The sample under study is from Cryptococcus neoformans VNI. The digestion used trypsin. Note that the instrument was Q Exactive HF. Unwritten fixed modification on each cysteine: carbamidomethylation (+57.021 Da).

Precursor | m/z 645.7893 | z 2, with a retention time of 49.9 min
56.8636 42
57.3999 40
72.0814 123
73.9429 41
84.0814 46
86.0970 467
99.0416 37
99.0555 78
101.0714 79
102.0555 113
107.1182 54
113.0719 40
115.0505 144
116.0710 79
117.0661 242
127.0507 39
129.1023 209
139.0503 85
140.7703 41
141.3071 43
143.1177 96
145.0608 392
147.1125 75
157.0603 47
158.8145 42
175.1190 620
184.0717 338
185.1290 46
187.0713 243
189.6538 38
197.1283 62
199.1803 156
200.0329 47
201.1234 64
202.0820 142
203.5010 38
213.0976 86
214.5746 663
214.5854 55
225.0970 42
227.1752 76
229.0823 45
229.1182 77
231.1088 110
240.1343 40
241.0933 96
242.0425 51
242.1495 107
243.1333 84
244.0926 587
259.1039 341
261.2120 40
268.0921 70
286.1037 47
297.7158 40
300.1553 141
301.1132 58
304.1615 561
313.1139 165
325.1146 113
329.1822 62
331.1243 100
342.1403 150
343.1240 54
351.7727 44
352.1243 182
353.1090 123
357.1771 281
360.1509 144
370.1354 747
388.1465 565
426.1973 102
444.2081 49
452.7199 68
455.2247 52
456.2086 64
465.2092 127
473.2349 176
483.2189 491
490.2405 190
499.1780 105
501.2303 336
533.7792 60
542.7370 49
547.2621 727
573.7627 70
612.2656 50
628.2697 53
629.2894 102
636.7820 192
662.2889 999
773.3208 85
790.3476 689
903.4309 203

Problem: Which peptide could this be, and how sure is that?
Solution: GSGGELQDGWER (prob. 99%)

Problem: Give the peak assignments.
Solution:
86.0970	Imm-L/I
101.0714	Imm-Q
102.0555	Imm-E
115.0505	internal GG
117.0661	a2
127.0507	b2-H2O
145.0608	b2
175.1190	y1
184.0717	b3-H2O
187.0713	internal GE
202.0820	b3
231.1088	a4
241.0933	b4-H2O
242.1495	internal LQ
243.1333	internal EL
244.0926	internal QD
259.1039	b4
300.1553	internal GEL
301.1132	internal QDG
304.1615	y2
331.1243	internal SGGE
357.1771	internal LQD
360.1509	a5
370.1354	b5-H2O
388.1465	b5
473.2349	a6
483.2189	b6-H2O
490.2405	y3
501.2303	b6
547.2621	y4
573.7627	y10^2
612.2656	b7-NH3
629.2894	b7
636.7820	prec-H2O^2
662.2889	y5
773.3208	y6-NH3
790.3476	y6
903.4309	y7